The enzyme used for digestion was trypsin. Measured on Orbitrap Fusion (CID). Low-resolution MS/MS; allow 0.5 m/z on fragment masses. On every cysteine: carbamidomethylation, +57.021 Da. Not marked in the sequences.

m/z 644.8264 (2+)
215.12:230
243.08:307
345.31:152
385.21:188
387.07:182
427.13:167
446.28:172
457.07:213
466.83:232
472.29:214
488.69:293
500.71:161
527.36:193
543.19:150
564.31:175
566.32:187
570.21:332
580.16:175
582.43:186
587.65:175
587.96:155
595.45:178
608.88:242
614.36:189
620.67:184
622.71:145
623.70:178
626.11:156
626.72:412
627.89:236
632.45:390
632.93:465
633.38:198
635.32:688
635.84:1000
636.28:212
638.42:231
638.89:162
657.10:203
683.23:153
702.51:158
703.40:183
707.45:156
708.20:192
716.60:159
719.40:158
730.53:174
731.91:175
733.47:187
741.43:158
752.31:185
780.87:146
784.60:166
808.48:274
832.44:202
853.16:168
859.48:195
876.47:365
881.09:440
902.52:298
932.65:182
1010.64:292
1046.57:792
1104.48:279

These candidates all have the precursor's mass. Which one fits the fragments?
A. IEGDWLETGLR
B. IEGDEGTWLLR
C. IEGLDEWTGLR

C, which is IEGLDEWTGLR.

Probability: 99%
Identified fragments: 215.12 -> a2; 243.08 -> b2; 345.31 -> y3; 385.21 -> a4; 446.28 -> y4; 614.36 -> y5-H2O; 632.45 -> y5; 635.84 -> prec-H2O++; 876.47 -> y7; 1046.57 -> y9